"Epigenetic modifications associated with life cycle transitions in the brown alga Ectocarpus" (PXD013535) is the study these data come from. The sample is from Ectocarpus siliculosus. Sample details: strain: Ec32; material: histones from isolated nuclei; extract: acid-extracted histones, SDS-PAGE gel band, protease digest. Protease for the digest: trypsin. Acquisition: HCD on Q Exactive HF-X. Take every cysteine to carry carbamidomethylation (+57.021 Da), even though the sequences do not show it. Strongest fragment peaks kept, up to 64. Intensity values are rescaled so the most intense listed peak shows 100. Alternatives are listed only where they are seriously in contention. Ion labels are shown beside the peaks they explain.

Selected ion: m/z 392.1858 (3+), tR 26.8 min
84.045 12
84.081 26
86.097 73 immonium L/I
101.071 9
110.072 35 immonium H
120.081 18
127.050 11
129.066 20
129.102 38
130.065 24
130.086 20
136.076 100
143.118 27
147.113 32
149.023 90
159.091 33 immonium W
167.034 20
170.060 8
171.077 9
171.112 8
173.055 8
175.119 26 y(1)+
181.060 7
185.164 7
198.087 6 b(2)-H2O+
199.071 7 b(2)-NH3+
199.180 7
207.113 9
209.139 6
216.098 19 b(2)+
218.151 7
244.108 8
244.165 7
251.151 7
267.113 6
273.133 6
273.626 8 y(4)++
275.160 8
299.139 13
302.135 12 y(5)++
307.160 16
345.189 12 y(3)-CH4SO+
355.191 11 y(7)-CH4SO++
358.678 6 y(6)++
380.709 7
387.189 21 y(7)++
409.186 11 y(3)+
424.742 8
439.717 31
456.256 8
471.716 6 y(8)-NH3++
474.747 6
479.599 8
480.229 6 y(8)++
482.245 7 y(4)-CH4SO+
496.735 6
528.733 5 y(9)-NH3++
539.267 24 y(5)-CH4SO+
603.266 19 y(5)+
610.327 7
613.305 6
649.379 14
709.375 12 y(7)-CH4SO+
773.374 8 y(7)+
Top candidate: TNWGIGHSM[+15.9949]R - 0.99
Theoretical neutral mass: 1173.5349 Da | Protein: Photosystem I P700 chlorophyll a apoprotein A1 (psaA, D1J7A3) | Organism: Ectocarpus siliculosus | Precursor neutral mass: 1173.536 Da | Order not fixed by the main ion series: T1-N2, S8-M9